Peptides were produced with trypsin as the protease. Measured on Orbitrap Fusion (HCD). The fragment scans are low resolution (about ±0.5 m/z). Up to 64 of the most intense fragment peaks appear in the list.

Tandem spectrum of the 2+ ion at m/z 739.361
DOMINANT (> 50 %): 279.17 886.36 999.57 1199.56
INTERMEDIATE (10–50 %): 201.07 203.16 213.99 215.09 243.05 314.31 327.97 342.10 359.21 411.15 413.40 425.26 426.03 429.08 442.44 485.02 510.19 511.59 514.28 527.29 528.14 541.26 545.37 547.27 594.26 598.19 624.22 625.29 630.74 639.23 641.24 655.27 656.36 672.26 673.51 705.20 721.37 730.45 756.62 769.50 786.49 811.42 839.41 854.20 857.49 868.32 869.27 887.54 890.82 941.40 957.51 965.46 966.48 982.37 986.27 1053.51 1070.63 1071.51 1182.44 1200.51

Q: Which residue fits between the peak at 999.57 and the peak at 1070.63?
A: The separation is 71.06, consistent with alanine (A) at residue mass 71.04.

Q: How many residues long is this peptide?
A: 14 residues long.

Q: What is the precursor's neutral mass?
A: Result 1476.707 Da; calc: (m/z − 1.00728) × 2.

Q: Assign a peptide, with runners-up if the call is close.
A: NVGGLSNDELAEIF
Conf.: almost certain, 99%
Alternative assignments: none

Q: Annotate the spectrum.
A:
b9 886.36
y2 279.17
b12 1199.56
b10 999.57
b2 213.99
b11 1070.63
b9 iso1 887.54
b11-NH3 1053.51
b12 iso1 1200.51
p-H2O++ 730.45
y6 721.37
b11 iso1 1071.51
a3 243.05
b6-H2O 510.19
b4 327.97
b7-H2O 624.22
b9-H2O 868.32